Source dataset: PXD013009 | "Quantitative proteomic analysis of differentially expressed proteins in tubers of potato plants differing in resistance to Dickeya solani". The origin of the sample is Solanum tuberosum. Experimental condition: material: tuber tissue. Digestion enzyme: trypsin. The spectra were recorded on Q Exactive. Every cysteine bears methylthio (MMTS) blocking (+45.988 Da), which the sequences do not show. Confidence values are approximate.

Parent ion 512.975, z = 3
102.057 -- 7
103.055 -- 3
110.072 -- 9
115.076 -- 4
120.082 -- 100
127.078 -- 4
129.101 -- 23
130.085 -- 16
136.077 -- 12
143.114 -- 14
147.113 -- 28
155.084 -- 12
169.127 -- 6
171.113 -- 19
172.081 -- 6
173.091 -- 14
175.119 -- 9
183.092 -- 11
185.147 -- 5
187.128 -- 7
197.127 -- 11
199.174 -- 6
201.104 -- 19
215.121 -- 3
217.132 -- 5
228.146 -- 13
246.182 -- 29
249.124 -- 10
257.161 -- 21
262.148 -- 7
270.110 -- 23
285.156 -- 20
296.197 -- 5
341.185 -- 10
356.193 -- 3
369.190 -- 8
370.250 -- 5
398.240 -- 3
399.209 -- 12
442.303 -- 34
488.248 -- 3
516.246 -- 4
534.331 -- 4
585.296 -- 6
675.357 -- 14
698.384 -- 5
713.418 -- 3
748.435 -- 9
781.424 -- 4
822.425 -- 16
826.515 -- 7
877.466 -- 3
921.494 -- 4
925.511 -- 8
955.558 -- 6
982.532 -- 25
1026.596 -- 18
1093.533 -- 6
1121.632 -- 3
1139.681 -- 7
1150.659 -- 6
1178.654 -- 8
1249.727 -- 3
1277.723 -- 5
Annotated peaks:
129.101,y1-H2O
130.085,y1-NH3
147.113,y1
171.113,b2
246.182,y2
257.161,a4
285.156,b4
296.197,PVV internal
369.190,RDP internal
398.240,b5
442.303,y4
826.515,y7
955.558,y8
1026.596,y9
1139.681,y10
Rank 1: IGGGLIAELRDPVVK [almost certain]
Chemical formula: C69H121N19O20
Share of listed intensity explained: 33%
Cleavages seen: 9 of 14
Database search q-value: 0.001
Protein's organism: Solanum tuberosum
Measured neutral mass: 1535.903 Da
Order taken from the database: I1-G2, L9-D11, P12-V13
Probable co-eluting peptide: EAFPGDVFYLHSR, 3+, precursor 513.25. Ions: y1 175.119, y3 399.209, y5 675.357, y6 822.425, y7 921.494